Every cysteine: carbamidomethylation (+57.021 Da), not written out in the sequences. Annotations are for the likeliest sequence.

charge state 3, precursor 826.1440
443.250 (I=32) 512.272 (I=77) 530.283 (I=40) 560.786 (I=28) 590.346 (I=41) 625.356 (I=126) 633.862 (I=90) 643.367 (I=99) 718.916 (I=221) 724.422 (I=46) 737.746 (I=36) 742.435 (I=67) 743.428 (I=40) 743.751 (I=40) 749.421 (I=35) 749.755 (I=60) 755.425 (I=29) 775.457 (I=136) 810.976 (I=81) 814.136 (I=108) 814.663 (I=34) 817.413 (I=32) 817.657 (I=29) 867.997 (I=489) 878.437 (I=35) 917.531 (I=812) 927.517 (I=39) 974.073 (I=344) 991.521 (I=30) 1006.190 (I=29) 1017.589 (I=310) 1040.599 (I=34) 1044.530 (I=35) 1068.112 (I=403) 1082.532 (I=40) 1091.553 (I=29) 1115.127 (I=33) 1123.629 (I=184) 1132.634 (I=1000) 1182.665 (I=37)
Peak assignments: y11++ 590.35, y12++ 633.86, y14++ 718.92, y15++ 775.46, y16++ 810.98, y17++ 868.00, y18++ 917.53, y19++ 974.07, y20++ 1017.59, y21++ 1068.11, y22++ 1132.63, y22+++ 755.43, b4+ 443.25, b5+ 530.28, b6+ 643.37, b7+ 742.44, b9+ 927.52, b10+ 1040.60, y22-H2O++ 1123.63, b5-H2O+ 512.27, b6-H2O+ 625.36, b7-H2O+ 724.42
Top hit: LVETSLVNAIGISVAHTALNLNVK
ID confidence: 0.90
Calculated monoisotopic mass: 2475.4061 Da | Error: +1.7 ppm | Share of listed intensity explained: 87% | Backbone bonds with an ion: 11 of 23 | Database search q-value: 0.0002 | Protein: Pyruvate kinase (pyk, Q99TG5) | Protein positions: 350-373 | Residues the ladder does not order: L1-V2, G11-I12, V14-K24

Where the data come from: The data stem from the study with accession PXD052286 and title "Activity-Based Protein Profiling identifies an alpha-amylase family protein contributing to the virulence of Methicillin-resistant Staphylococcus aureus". The sample comes from Staphylococcus aureus. Experimental condition: strain: USA300 JE2; material: cells; medium: tryptic soy agar with 100 mM MgCl2; time: 24 h growth; extract: streptavidin enrichment of probe-labelled proteins. Protease for the digest: trypsin. MS2 spectra: CID, acquired on LTQ Orbitrap.